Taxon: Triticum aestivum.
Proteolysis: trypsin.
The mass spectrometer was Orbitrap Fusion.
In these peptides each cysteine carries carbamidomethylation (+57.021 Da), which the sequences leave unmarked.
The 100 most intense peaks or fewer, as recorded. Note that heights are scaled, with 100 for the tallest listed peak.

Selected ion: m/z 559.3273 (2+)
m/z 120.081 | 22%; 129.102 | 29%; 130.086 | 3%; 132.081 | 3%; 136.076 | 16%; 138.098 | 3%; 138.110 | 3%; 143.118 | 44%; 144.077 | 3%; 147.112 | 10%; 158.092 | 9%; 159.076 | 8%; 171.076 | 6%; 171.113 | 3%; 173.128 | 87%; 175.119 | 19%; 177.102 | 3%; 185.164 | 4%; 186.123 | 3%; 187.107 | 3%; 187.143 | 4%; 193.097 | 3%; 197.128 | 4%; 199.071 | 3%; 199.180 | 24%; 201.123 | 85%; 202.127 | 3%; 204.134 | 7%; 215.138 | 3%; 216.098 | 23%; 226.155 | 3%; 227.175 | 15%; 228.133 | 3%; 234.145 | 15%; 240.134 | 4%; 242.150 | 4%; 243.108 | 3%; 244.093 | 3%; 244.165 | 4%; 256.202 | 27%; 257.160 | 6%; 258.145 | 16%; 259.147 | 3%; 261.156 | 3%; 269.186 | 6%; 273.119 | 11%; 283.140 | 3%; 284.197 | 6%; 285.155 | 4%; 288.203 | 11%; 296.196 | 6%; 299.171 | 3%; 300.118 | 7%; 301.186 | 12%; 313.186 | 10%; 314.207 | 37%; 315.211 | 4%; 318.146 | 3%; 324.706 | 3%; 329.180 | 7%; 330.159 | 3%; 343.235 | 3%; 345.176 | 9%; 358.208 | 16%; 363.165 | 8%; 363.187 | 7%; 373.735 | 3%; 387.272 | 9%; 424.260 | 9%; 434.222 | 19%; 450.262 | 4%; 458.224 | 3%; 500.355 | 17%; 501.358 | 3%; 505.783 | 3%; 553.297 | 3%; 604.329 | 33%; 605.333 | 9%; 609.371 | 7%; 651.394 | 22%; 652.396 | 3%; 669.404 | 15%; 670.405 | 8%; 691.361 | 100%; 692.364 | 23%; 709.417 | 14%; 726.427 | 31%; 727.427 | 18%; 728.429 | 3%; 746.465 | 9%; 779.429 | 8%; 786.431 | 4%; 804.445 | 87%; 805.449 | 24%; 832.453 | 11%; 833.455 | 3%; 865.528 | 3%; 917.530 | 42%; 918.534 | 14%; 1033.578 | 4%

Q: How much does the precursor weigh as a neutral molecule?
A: Multiplying (m/z − 1.00728) by 2 gives a neutral mass of 1116.640 Da.

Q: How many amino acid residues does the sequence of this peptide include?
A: Its length is 11 residues.

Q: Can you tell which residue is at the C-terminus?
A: Lysine [K].

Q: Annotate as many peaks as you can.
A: 147.112 = y1, 234.145 = y2, 363.187 = y3, 434.222 = y4, 604.329 = y6, 691.361 = y7, 804.445 = y8, 917.530 = y9, 201.123 = b2, 314.207 = b3, 129.102 = y1-H2O, 130.086 = y1-NH3, 345.176 = y3-H2O, 786.431 = y8-H2O, 450.262 = y9-H2O++, 296.196 = b3-H2O, 173.128 = a2, 143.118 = internal GL-CO, 171.113 = internal GL, 199.180 = internal LI-CO, 227.175 = internal LI, 240.134 = internal LSG-H2O, 242.150 = internal GLA, 258.145 = internal LSG, 329.180 = internal SGLA, 202.127 = b2 13C, 259.147 = internal LSG 13C, 315.211 = b3 13C, 605.333 = y6 13C, 692.364 = y7 13C, 805.449 = y8 13C, 918.534 = y9 13C

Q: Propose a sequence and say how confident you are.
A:
  SLILSGLAESK	0.99

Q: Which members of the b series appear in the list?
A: b2 and b3.

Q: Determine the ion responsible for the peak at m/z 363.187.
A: The ion observed at m/z 363.187 is y3. It represents the last 3 residues (ESK), charge 1+.

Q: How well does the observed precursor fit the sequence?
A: We calculate m/z 559.3268, so the error is +0.9 ppm.

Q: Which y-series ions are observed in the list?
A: y1, y2, y3, y4, y6, y7, y8 and y9.